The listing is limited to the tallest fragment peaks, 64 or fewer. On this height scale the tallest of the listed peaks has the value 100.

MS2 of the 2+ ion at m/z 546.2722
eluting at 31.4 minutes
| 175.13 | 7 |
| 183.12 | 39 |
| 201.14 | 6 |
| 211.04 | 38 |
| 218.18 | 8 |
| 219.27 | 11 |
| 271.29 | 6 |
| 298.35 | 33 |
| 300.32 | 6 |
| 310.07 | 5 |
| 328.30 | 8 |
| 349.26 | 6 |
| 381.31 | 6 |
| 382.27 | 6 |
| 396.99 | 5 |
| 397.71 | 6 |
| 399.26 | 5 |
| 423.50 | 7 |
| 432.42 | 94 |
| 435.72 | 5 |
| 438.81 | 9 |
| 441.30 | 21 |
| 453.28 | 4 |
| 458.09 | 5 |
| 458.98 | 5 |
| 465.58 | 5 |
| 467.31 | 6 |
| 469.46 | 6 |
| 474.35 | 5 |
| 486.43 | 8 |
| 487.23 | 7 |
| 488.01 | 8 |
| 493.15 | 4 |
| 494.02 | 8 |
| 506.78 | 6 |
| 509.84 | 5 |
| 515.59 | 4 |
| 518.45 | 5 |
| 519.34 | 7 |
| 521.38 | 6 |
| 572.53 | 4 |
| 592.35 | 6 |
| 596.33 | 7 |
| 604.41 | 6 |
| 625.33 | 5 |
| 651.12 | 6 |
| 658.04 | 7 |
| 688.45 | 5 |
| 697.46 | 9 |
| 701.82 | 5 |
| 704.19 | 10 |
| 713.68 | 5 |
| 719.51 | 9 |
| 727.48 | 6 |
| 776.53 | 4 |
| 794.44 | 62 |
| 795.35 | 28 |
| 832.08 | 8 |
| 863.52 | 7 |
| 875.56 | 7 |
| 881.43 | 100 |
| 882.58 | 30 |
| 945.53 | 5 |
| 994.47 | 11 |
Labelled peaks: 175.13 is y_1 +R; 467.31 is y_3 +YE; 596.33 is y_4 +E; 697.46 is y_5 +T; 349.26 is y_5++; 794.44 is y_6 +P; 397.71 is y_6++; 881.43 is y_7 +S; 441.30 is y_7++; 994.47 is y_8 +L; 211.04 is b_2 +PL; 625.33 is b_6; 432.42 is y_7-H2O++; 183.12 is a_2; 795.35 is y_6 M+1; 882.58 is y_7 M+1
Sequence: PLSPTEYER
How sure: 99%
Error: +0.3 ppm
Explained intensity: 59%
Backbone bonds with an ion: 7 of 8
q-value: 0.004
Measured neutral mass: 1090.530 Da
Residues the ladder does not order: Y7-E8

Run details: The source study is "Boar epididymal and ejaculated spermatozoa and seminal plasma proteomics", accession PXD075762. The sample derives from Sus scrofa domesticus. Proteins were subjected to digestion with trypsin. Spectra from LTQ Orbitrap Velos, fragmentation method CID. Fragment tolerance: 0.5 m/z.